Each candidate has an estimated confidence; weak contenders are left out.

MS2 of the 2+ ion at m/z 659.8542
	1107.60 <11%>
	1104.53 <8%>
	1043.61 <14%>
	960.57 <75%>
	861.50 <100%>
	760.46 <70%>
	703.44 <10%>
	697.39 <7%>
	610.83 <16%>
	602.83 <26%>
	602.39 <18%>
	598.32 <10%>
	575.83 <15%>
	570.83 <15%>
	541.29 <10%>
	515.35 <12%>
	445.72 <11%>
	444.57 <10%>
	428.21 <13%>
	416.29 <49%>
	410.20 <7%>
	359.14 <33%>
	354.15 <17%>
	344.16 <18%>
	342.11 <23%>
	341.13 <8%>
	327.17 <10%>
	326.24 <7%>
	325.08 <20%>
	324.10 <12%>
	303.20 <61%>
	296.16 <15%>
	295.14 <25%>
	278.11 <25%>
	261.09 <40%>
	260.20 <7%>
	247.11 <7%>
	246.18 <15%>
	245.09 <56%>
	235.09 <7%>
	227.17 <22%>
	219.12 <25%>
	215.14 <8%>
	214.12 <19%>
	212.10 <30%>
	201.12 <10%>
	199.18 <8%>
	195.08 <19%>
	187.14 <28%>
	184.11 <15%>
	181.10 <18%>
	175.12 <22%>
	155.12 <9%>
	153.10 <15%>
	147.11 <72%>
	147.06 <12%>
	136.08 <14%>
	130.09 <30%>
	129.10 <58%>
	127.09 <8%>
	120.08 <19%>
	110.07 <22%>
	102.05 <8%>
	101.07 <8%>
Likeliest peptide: NPM[Oxidation]VTGTSVLGVK - 99%
Modified residues: oxidation on M3; Formula: C56H99N15O19S; Calculated mass: 1317.6962 Da; Share of listed intensity explained: 64%; Bonds covered: 12 of 12; Species: Homo sapiens; Neutral mass: 1317.694 Da
Annotation: y(1)-18 at 129.10; y(1)-17 at 130.09; y(1) at 147.11; a(2) at 184.11; b(2)-17 at 195.08; internal VT at 201.12; b(2) at 212.10; internal M[Oxidation]V-28 at 219.12; internal PM[Oxidation] at 245.09; y(2) at 246.18; internal M[Oxidation]V at 247.11; b(3)-64 at 295.14; y(3) at 303.20; b(3)-18 at 341.13; b(3)-17 at 342.11; internal PM[Oxidation]V at 344.16; b(3) at 359.14; y(4) at 416.29; y(5) at 515.35; y(12)-64^2 at 570.83; y(6) at 602.39; y(12)^2 at 602.83; y(7) at 703.44; y(8) at 760.46; y(9) at 861.50; y(10) at 960.57; y(11)-64 at 1043.61; y(11) at 1107.60

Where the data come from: The sample is from Homo sapiens. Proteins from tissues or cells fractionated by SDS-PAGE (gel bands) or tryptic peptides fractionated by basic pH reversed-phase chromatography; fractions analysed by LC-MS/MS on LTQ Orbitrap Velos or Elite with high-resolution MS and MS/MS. Recorded for this sample: clinical group: histologically normal; time: fetal; material: heart; extract: SDS-PAGE gel protein fractionation; method: gel fractionation, LTQ Orbitrap Velos; fraction: 20. Fragmentation was carried out by HCD.